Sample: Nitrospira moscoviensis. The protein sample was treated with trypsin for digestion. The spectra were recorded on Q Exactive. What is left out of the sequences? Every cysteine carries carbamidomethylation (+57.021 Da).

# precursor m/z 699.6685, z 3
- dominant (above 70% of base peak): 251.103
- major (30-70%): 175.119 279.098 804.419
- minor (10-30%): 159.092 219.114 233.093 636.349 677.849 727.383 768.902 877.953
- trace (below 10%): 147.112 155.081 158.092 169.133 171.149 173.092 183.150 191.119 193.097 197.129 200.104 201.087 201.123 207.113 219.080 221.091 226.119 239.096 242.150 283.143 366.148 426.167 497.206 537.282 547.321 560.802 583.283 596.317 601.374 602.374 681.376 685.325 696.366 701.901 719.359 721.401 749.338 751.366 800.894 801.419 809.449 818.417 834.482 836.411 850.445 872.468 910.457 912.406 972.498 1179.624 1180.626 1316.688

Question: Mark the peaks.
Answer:
158.09 → y1-NH3
175.12 → y1
191.12 → internal-FA-CO
200.10 → internal-AQ
219.08 → internal-AM[+15.9949]
219.11 → internal-FA
251.10 → a2
279.10 → b2
366.15 → internal-FAM[+15.9949]
426.17 → b3
497.21 → b4
537.28 → y4
560.80 → y9++
596.32 → y10++
636.35 → y5
677.85 → y11++
727.38 → y12++
768.90 → y13-CH4SO++
800.89 → y13++
804.42 → y14-CH4SO++
836.41 → y14++
850.45 → y7

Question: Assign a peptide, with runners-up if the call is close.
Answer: DYFAM[+15.9949]VYANRVDVYAQR, 99%

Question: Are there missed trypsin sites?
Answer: missed=1; after R10.

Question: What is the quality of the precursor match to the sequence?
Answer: The mass error is +2.4 ppm, as the calculated m/z is 699.6668.

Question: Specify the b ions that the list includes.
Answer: b2, b3 and b4.

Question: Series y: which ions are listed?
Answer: y1, y4, y5, y7, y9, y10, y11, y12, y13 and y14.